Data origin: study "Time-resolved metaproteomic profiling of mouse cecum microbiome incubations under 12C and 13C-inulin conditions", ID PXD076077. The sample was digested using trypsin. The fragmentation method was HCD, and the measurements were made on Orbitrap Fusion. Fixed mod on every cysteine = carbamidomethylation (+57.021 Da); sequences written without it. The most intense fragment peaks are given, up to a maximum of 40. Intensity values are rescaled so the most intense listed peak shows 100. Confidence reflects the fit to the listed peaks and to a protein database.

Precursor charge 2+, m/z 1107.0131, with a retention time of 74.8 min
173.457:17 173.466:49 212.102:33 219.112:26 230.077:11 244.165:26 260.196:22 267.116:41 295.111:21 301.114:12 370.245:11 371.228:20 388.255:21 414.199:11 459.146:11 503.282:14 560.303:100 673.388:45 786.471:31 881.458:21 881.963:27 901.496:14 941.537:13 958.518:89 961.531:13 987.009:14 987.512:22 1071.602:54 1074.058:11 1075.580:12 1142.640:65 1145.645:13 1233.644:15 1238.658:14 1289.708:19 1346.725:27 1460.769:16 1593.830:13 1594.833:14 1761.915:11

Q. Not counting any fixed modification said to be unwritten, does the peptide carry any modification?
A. Nope.

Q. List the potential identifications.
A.
#1 YMNDNDNGFALGDIIGDQLK 99%

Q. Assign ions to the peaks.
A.
| m/z | ion |
|---|---|
| 560.303 | y5 |
| 958.518 | y9 |
| 1142.640 | y11 |
| 1071.602 | y10 |
| 673.388 | y6 |
| 267.116 | a2 |
| 786.471 | y7 |
| 1346.725 | y13 |
| 219.112 | int. FA |
| 260.196 | y2 |
| 295.111 | b2 |
| 388.255 | y3 |
| 371.228 | y3-NH3 |
| 1289.708 | y12 |
| 1460.769 | y14 |
| 503.282 | y4 |
| 901.496 | y8 |
| 301.114 | int. GDQ |
| 414.199 | int. IGDQ |
| 459.146 | int. NDND |
| 230.077 | int. ND |
| 370.245 | y3-H2O |

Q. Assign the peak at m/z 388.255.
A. The signal at m/z 388.255 is annotated y3: the last 3 residues (QLK), charge 1+.